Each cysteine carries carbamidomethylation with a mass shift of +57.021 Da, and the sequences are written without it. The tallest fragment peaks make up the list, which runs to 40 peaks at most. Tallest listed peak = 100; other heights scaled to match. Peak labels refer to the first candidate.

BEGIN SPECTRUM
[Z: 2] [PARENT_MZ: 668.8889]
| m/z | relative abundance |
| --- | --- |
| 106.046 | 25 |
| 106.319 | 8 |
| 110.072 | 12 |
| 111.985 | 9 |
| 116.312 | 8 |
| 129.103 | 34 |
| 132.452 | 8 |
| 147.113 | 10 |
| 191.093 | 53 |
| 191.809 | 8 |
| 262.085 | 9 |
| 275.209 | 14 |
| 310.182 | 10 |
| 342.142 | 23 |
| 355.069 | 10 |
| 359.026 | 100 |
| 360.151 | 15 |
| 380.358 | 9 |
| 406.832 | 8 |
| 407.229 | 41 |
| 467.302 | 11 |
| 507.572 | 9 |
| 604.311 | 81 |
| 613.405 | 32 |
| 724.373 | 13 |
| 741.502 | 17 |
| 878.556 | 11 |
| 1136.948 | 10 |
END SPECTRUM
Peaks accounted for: 110.072 is H immonium | 129.103 is y1-H2O | 147.113 is y1 | 275.209 is y2 | 342.142 is b5-H2O | 360.151 is b5 | 467.302 is internal PGALK | 613.405 is y6 | 724.373 is b8 | 741.502 is y7 | 878.556 is y8
Match: SGGSAVHKPGALKK
Confidence in the match: 90%
Modifications: none | Chemical formula: C58H101N19O17 | Precursor error: +0.7 ppm | Intensity explained: 32% | Bonds covered: 6 of 13 | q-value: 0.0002

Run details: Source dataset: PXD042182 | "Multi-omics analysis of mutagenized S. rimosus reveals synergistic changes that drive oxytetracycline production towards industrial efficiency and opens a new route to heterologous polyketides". The sample analysed here came from Streptomyces rimosus subsp. rimosus. Experimental condition: material: cells. Protease: trypsin. The instrument used was Q Exactive HF. The peak lists were processed by MaxQuant, which moves fragments of known charge to their 1+ m/z.